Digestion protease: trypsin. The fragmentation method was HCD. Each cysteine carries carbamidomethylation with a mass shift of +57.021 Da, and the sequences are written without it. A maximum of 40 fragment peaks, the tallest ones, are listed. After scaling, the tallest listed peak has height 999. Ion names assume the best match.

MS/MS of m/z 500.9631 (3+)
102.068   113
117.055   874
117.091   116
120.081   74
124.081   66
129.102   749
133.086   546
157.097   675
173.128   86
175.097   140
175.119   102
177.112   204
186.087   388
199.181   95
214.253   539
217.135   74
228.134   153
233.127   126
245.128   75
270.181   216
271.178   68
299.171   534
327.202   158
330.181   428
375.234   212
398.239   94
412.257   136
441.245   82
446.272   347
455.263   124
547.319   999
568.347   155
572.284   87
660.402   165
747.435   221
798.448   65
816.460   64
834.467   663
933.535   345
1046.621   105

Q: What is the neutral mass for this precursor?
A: That works out to 1499.867 Da: (m/z − 1.00728) × 3.

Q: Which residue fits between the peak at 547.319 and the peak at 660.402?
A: The step is 113.083; leucine or isoleucine (L/I) has residue mass 113.084 and matches it.

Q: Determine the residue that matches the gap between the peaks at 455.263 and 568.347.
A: The separation is 113.084, consistent with leucine or isoleucine (L/I) at residue mass 113.084.

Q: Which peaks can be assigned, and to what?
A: 547.319: y5; 129.102: a1; 157.097: b1; 834.467: y8; 299.171: internal-IGQ; 186.087: internal-GQ; 446.272: y4; 933.535: y9; 747.435: y7; 270.181: b2; 375.234: y3; 660.402: y6; 327.202: b3; 568.347: b5; 412.257: internal-IGQI; 455.263: b4; 1046.621: y10; 175.119: y1; 398.239: internal-GQIV; 271.178: y2-NH3; 816.460: y8-H2O

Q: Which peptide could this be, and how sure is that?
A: (carb)-LIGQIVSSITASLR
Estimated confidence: almost certain
Lower-ranked matches: -

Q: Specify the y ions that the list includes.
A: y1, y3, y4, y5, y6, y7, y8, y9 and y10.

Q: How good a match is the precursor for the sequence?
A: Using the theoretical m/z of 500.9630, one obtains an error of +0.2 ppm.

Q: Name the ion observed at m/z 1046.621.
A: m/z 1046.621 represents y10, namely the last 10 residues (IVSSITASLR), charge 1+.

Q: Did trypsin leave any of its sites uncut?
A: Zero missed sites.